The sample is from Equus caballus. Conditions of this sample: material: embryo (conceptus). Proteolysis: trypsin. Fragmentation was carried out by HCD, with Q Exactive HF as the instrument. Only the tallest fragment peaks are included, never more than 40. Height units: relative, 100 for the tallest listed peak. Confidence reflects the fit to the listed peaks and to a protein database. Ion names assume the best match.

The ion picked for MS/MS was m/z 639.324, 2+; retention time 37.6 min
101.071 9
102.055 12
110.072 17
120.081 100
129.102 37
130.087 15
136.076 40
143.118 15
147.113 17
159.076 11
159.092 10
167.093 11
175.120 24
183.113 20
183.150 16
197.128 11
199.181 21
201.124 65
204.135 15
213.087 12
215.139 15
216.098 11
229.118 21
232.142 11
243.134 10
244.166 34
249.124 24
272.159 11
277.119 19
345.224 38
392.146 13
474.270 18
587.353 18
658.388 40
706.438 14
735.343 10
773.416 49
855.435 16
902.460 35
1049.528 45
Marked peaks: y1 +R = 175.120, y3 +E(+57.02)I = 474.270, y4 +L = 587.353, y5 +A = 658.388, y6 +D = 773.416, y7 +E = 902.460, y8 +F = 1049.528, b2 +EV = 229.118, a1 = 102.055, a2 = 201.124, internal-FE-CO = 249.124, internal-FE = 277.119, internal-FED = 392.146, immonium F = 120.081
Sequences that fit:
1. EVFEDALE(+57.02)IR [0.35]
2. other [0.65]